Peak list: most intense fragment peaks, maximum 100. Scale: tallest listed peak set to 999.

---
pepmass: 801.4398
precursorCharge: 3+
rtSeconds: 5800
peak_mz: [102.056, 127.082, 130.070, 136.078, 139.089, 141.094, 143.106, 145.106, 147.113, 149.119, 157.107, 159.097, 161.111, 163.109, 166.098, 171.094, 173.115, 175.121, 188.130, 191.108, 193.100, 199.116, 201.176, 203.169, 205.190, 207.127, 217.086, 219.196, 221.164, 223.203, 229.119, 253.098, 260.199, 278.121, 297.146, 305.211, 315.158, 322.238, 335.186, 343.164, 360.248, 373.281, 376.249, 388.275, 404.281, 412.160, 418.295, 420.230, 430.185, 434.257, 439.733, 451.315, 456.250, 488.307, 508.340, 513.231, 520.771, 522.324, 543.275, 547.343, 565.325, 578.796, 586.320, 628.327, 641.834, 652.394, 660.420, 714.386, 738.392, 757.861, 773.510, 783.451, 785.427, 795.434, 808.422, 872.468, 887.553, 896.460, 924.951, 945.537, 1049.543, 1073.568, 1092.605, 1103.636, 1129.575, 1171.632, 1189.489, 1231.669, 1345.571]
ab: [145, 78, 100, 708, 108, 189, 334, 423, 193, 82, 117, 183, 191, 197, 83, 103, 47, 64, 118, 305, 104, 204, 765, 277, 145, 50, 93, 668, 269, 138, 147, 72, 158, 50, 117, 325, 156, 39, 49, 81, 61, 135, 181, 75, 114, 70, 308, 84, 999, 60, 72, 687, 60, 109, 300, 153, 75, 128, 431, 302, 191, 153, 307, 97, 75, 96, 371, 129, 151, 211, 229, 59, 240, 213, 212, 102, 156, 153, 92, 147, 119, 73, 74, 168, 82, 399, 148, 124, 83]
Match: [+304.2054]-LELLNSEQPEK[+304.2054]HDEL
Conf.: 0.99
Calculated mass: 2401.2950 Da; Bond coverage: 9 of 14; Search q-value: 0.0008; Protein: Glucosidase 2 subunit beta (LLUT_LOCUS14680, A0AAV1WW26); Residues the ladder does not order: S6-E7, P9-E10, H12-L15
Ions assigned: 102.056: imm. E, 305.211: tag ion, 418.295: b1, 513.231: y4, 547.343: b2, 586.320: y7++, 641.834: y8-NH3++, 660.420: b3, 773.510: b4, 795.434: prec-H2O+++, 887.553: b5, 945.537: y5, 1103.636: b7, 1171.632: y7, 1231.669: b8

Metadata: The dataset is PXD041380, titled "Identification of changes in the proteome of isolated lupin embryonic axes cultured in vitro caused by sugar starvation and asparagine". Species listed for the study: Lupinus albus and Lupinus mutabilis. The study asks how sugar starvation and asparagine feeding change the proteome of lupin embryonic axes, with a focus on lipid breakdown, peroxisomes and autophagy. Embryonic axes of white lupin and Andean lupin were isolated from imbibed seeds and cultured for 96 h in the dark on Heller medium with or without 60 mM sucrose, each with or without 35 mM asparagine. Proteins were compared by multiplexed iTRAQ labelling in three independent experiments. Sample details: material: embryonic axes; time: 96 h in vitro culture; medium: Heller medium. The proteins had been digested by trypsin. These spectra were measured on Q Exactive.